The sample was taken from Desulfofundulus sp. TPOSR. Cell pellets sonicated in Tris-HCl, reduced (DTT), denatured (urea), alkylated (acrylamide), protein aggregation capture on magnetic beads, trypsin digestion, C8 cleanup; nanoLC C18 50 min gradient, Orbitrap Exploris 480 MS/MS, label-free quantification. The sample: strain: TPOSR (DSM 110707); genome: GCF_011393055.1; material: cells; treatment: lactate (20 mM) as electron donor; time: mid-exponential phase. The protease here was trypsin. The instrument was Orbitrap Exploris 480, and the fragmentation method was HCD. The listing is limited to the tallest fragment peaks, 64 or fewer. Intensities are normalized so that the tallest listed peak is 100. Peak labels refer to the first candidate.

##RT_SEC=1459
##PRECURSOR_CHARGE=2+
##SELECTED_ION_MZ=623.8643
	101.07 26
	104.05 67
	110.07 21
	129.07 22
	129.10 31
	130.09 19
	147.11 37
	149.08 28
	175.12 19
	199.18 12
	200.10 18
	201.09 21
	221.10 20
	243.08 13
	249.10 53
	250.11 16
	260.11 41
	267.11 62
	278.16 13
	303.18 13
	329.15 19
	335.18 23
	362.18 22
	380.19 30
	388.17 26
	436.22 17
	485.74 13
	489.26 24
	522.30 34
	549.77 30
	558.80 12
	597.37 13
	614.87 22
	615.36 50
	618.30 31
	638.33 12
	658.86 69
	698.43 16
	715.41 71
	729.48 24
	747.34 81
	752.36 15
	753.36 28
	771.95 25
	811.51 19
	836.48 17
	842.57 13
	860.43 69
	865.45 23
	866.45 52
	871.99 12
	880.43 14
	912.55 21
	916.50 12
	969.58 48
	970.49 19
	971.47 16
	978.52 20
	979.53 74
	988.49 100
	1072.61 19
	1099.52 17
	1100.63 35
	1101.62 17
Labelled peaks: y1 = 147.11, y2 = 278.16, y3 = 335.18, y4 = 436.22, b5 = 597.37, b6 = 698.43, b7 = 811.51, b8 = 912.55, b9 = 969.58, b10 = 1100.63, y1-H2O = 129.10, y1-NH3 = 130.09, y10-H2O = 1072.61, precursor-H2O++ = 614.87, precursor-NH3++ = 615.36, imm. M = 104.05
Call: RVVLETLTGMK
Match confidence: secure, 99%
Modifications: none; Mass error: +2.0 ppm; Matched intensity: 24%; Cleavages seen: 6 of 10